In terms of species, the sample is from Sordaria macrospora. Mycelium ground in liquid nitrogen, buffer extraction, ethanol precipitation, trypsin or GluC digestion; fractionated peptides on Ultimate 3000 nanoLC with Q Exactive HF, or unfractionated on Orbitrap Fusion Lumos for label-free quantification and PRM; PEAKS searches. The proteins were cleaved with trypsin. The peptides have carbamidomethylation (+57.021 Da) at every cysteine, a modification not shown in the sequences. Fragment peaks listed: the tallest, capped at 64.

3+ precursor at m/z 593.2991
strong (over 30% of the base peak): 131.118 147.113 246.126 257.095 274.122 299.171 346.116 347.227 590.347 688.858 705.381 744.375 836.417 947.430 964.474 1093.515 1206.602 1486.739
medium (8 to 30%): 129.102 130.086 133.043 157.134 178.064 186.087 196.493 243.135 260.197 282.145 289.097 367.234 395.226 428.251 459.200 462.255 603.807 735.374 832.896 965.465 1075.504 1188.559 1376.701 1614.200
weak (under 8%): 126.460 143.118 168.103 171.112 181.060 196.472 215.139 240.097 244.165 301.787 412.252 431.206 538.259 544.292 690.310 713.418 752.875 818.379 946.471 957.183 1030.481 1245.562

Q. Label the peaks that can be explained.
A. 147.113: y1 | 260.197: y2 | 347.227: y3 | 462.255: y4 | 590.347: y5 | 705.381: y6 | 836.417: y7 | 964.474: y8 | 1093.515: y9 | 1206.602: y10 | 603.807: y10^2+ | 1376.701: y12 | 688.858: y12^2+ | 752.875: y13^2+ | 832.896: y14^2+ | 274.122: b2 | 459.200: b4 | 129.102: y1-H2O | 130.086: y1-NH3 | 946.471: y8-H2O | 1075.504: y9-H2O | 538.259: y9-H2O^2+ | 1486.739: y13-H2O | 744.375: y13-NH3^2+ | 246.126: a2 | 431.206: a4 | 143.118: int. GL-CO | 171.112: int. GL | 186.087: int. QG | 215.139: int. LE-CO | 243.135: int. LE | 289.097: int. CQ | 299.171: int. QGL | 346.116: int. CQG | 412.252: int. QGLL | 133.043: Imm-C(cam)

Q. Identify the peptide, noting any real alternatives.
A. LCQGLLEQMDKDSIK
Confidence: very high

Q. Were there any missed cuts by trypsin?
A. Number missed: 1, directly after K11.